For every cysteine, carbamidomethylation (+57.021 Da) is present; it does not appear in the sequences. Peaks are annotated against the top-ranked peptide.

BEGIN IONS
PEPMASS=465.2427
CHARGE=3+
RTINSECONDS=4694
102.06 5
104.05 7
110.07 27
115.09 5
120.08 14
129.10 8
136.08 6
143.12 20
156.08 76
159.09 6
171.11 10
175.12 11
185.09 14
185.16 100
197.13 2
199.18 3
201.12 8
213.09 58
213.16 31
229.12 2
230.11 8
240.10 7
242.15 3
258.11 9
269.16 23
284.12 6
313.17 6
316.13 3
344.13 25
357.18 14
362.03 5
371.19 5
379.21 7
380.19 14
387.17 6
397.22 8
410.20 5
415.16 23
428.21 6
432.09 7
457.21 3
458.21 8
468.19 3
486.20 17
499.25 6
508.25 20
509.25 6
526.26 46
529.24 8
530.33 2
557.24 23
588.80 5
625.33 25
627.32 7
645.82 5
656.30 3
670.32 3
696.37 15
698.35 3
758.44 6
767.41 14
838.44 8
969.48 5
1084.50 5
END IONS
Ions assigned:
156.08 → y1+
269.16 → y2+
397.22 → y3+
526.26 → y4+
625.33 → y5+
313.17 → y5++
696.37 → y6+
767.41 → y7+
838.44 → y8+
969.48 → y9+
1084.50 → y10+
213.16 → b2+
627.32 → b6+
698.35 → b7+
379.21 → y3-H2O+
380.19 → y3-NH3+
508.25 → y4-H2O+
185.16 → a2+
143.12 → AV-CO internal
171.11 → AV internal
185.09 → PD-CO internal
197.13 → VP internal
201.12 → VE-CO internal
213.09 → PD internal
229.12 → VE internal
230.11 → EQ-CO internal
240.10 → EQ-H2O internal
242.15 → QI internal
258.11 → EQ internal
344.13 → PDM internal
357.18 → VEQ internal
371.19 → EQI internal
415.16 → PDMA internal
428.21 → AVEQ internal
486.20 → PDMAA internal
557.24 → PDMAAA internal
102.06 → imm(E)
104.05 → imm(M)
110.07 → imm(H)
Putative peptide: LVPDMAAAVEQIH, probability 0.99
Modified residues: none; Chemical formula: C61H100N16O19S; Calculated mass: 1392.7071 Da; Precursor mass error: -0.6 ppm; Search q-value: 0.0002; Measured neutral mass: 1392.706 Da; Order not fixed by the main ion series: L1-V2

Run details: Sample from Methylocystis hydrogenophila. Recorded for this sample: strain: SC2; material: cells. The peptides come from proteins digested with trypsin. The instrument used was Q Exactive.